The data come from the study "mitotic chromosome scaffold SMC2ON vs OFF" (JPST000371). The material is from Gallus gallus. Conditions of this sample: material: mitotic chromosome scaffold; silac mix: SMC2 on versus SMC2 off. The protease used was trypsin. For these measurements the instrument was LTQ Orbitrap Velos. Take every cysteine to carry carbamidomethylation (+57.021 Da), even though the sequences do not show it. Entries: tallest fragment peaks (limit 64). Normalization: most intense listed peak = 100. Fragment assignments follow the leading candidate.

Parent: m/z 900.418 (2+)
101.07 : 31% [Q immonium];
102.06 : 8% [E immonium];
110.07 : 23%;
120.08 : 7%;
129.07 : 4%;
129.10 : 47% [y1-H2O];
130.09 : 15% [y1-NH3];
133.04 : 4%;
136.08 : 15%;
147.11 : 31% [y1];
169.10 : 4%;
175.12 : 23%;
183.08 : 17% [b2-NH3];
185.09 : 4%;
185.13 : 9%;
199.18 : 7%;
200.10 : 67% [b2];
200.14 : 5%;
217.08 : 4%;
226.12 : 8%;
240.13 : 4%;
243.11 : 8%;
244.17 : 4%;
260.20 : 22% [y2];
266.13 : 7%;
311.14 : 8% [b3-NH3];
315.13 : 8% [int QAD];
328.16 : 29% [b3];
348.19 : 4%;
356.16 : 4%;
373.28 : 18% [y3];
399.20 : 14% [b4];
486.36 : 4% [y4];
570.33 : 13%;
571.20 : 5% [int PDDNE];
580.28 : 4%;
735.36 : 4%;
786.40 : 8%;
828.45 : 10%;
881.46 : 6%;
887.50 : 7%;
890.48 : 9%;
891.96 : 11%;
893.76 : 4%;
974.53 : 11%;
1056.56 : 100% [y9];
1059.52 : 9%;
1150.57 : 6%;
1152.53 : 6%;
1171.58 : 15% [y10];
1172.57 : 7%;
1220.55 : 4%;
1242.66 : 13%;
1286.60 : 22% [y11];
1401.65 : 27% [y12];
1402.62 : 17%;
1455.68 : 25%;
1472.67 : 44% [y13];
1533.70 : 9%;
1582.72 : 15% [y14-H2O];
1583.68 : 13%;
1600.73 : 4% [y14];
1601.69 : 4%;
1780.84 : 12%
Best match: AQQADDDPDDNEIIIK (0.99)
Mods: none; Molecular formula: C74H118N20O32; Monoisotopic mass: 1798.8221 Da; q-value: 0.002; From protein: Nucleolar protein interacting with the FHA domain of MKI67 (NIFK, A0A8V0ZK86); Location: 219-234